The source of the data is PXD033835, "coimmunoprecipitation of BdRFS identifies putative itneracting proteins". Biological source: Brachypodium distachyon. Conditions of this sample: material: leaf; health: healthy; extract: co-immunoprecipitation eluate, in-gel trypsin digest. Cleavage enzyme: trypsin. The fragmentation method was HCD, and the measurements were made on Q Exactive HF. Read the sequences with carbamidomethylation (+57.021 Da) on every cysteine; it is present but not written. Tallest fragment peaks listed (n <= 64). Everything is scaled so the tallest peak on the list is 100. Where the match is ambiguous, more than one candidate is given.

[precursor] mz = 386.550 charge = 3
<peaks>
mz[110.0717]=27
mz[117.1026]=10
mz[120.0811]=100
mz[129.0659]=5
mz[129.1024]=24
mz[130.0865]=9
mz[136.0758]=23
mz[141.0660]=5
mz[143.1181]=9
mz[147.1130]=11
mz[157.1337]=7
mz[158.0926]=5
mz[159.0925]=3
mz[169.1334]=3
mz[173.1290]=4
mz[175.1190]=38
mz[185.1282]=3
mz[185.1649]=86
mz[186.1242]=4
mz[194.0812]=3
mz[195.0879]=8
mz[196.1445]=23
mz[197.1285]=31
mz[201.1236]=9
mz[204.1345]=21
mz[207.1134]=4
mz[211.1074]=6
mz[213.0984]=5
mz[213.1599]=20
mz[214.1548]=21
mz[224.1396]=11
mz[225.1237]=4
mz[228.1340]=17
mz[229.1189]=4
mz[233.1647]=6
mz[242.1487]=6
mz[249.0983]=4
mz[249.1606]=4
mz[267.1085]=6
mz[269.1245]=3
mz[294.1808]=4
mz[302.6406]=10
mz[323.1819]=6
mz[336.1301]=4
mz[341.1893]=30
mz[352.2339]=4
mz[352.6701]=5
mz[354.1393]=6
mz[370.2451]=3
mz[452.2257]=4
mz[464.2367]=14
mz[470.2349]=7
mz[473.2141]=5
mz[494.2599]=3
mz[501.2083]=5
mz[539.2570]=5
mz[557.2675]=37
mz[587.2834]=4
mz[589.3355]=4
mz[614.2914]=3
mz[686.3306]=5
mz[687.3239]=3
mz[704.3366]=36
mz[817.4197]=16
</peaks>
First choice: LVQLFSEHGK
Confidence: 99%
Modifications: none | Formula: C53H84N14O15 | Theoretical neutral mass: 1156.6241 Da | Explained intensity: 67% | Backbone bonds with an ion: 8 of 9 | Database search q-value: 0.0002 | Protein: RRM domain-containing protein (LOC100823320, I1ISY2) | Protein positions: 228-237 | Species: Brachypodium distachyon | Order taken from the database: L1-V2
Annotation:
* 147.1130 = y_1
* 204.1345 = y_2
* 341.1893 = y_3
* 470.2349 = y_4
* 557.2675 = y_5
* 704.3366 = y_6
* 352.6701 = y_6^2+
* 817.4197 = y_7
* 213.1599 = b_2
* 129.1024 = y_1-18
* 130.0865 = y_1-17
* 186.1242 = y_2-18
* 323.1819 = y_3-18
* 452.2257 = y_4-18
* 539.2570 = y_5-18
* 686.3306 = y_6-18
* 464.2367 = y_8-18^2+
* 185.1649 = a_2
* 195.0879 = internal-HG
* 214.1548 = internal-QL-28
* 228.1340 = internal-VQ
* 242.1487 = internal-QL
* 249.0983 = internal-EH-18
* 267.1085 = internal-EH
* 336.1301 = internal-SEH-18
* 354.1393 = internal-SEH
* 501.2083 = internal-FSEH
* 110.0717 = imm. H
* 120.0811 = imm. F